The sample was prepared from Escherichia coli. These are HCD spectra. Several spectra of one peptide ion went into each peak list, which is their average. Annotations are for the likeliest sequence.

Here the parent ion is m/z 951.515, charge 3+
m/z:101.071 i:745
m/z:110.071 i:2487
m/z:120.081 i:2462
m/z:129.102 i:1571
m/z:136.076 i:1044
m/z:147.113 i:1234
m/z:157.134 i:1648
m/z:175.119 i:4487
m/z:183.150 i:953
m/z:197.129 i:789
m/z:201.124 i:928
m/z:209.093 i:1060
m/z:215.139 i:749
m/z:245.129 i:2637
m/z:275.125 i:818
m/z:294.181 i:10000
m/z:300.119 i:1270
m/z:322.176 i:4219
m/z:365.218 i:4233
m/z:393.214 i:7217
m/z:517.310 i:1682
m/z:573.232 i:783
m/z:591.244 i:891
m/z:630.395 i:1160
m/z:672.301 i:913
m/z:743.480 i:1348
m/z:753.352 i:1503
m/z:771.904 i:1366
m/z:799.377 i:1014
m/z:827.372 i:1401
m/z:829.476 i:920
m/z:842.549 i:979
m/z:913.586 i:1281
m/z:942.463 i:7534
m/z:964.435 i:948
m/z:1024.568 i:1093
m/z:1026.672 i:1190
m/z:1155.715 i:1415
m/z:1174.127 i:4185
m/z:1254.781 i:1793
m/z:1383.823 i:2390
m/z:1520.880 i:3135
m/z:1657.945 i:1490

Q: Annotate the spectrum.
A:
y1+ +R: 175.119
y5+: 517.310
y6+ +I: 630.395
y7+ +L: 743.480
y8+ +V: 842.549
y9+ +A: 913.586
y10+ +L: 1026.672
y11+ +E: 1155.715
y12+ +V: 1254.781
y13+ +E: 1383.823
y14+ +H: 1520.880
y15+ +H: 1657.945
y15++: 829.476
y19++: 1024.568
y22++ +PSD: 1174.127
b2+ +Q[Gln->pyro-Glu]P: 209.093
b3+ +L: 322.176
b4+ +A: 393.214
a3+: 294.181
a4+: 365.218
int. TL-H2O: 197.129
int. TL: 215.139
int. HH: 275.125
int. PSD: 300.119
int. PSDFGS: 591.244
H immonium: 110.071
F immonium: 120.081

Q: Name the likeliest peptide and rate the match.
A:
#1 Q[Gln->pyro-Glu]PLAIPSDFGSVHHEVELAVLIGATLR (prob. 99%)

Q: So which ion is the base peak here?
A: Identity of m/z 294.181: a3+ - the first 3 residues (QPL), charge 1+, minus CO.

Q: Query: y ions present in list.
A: y1, y5, y6, y7, y8, y9, y10, y11, y12, y13, y14, y15, y19 and y22.

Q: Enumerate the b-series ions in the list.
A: b2, b3 and b4.